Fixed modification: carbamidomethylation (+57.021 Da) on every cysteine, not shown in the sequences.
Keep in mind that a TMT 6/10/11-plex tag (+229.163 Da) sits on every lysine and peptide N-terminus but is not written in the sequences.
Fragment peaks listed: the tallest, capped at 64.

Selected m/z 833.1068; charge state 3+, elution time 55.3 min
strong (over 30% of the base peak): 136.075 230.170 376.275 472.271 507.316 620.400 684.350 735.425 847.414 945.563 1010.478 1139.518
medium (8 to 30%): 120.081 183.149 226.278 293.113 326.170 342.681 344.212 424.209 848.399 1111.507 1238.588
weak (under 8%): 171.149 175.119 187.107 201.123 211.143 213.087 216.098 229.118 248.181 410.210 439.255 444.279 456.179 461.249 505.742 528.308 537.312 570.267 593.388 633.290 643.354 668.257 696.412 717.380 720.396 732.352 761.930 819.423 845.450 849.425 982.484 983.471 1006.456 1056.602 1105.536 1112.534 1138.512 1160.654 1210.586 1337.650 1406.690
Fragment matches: 376.275 [y1], 507.316 [y2], 620.400 [y3], 735.425 [y4], 945.563 [y6], 537.312 [y7^2], 1160.654 [y8], 344.212 [b1], 472.271 [b2], 684.350 [b4], 847.414 [b5], 1010.478 [b6], 1139.518 [b7], 1238.588 [b8], 1337.650 [b9], 1056.602 [y7-NH3], 528.308 [y7-H2O^2], 444.279 [a2], 819.423 [a5], 982.484 [a6], 1210.586 [a8], 183.149 [int. PI-CO], 187.107 [int. VS], 201.123 [int. EV-CO], 211.143 [int. PI], 213.087 [int. PD], 216.098 [int. SQ], 229.118 [int. EV], 293.113 [int. YE], 326.170 [int. PID], 439.255 [int. PIDL], 456.179 [int. YYE], 668.257 [int. PDYYE], 136.075 [imm(Y)], 230.170 [intact tag]
Call: NQPDYYEVVSQPIDLMK
How sure: very strong
Calculated monoisotopic mass: 2496.2976 Da | Precursor error: +0.4 ppm | Bond coverage: 14 of 16 | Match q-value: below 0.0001 | Protein: Protein polybromo-1 (PBRM1, Q86U86) | Protein positions: 80-96 | Species: Homo sapiens | Observed mass: 2496.299 Da

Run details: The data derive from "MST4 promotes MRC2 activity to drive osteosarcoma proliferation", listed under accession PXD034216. Sample organism: Homo sapiens. Sample details: strain: SaOS-2; material: osteosarcoma cells; tmt mix: MST4 overexpression and empty vector control, three replicates each. Digestion was done with trypsin. MS instrument: Orbitrap Fusion | fragmentation: HCD.